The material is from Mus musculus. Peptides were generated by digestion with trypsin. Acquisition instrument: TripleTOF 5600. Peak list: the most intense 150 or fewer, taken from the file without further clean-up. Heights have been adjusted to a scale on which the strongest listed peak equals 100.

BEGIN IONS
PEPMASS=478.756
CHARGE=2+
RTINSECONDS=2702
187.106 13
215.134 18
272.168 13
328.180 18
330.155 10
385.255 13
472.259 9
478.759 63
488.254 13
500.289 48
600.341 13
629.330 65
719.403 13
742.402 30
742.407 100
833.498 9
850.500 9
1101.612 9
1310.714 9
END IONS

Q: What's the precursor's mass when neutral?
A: 955.497 Da; that is (m/z − 1.00728) times 2.

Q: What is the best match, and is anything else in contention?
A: DVLEDIPR, probability 99%

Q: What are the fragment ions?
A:
272.17	y2 +PR
385.26	y3 +I
500.29	y4 +D
629.33	y5 +E
742.41	y6 +L
187.11	a2
478.76	p^2+

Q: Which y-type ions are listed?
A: y2, y3, y4, y5 and y6.

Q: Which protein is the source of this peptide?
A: Microtubule-associated protein 2 (Map2, P20357), residues 294 to 301.

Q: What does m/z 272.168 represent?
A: That's y2 at m/z 272.168, in other words the last 2 residues (PR), charge 1+.

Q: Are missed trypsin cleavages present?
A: None were missed.